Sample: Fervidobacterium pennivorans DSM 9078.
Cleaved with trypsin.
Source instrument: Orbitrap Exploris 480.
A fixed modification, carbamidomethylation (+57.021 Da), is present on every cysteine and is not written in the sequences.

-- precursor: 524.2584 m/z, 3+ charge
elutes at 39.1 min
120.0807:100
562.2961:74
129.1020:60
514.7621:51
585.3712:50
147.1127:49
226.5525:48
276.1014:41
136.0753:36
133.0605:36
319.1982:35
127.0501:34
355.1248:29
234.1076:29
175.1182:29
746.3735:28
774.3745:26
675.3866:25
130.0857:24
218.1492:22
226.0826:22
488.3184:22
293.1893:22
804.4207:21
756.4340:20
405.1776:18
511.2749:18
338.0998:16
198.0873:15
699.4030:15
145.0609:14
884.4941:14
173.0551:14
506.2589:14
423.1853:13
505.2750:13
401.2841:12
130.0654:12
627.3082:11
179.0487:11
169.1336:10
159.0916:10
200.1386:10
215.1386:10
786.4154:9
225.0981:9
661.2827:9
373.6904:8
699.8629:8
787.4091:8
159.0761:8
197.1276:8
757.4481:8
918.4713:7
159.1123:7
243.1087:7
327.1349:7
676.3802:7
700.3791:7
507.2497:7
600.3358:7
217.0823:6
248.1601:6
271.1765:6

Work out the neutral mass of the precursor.
1569.753 Da, found by subtracting 1.00728 from the m/z and multiplying the difference by 3.

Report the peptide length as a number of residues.
14 residues in total.

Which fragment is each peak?
175.1182  y1 +R
401.2841  y3 +LL
488.3184  y4 +S
585.3712  y5 +P
293.1893  y5++
699.4030  y6 +N
756.4340  y7 +G
884.4941  y8 +Q
511.2749  y9++ +H
699.8629  y12++ +FTE
173.0551  b2 +GD
271.1765  y2-NH3
145.0609  a2
120.0807  imm(F)

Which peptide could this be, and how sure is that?
GDFTEHQGNPSLLR
How sure: 99%
Close rivals: -
Likely interfering peptide: QNELGWTAK, 2+, precursor 523.77. Ions: y1 147.1127, y2 218.1492, b2 243.1087, y3 319.1982, y4 505.2750, y5 562.2961, y7 804.4207, y8 918.4713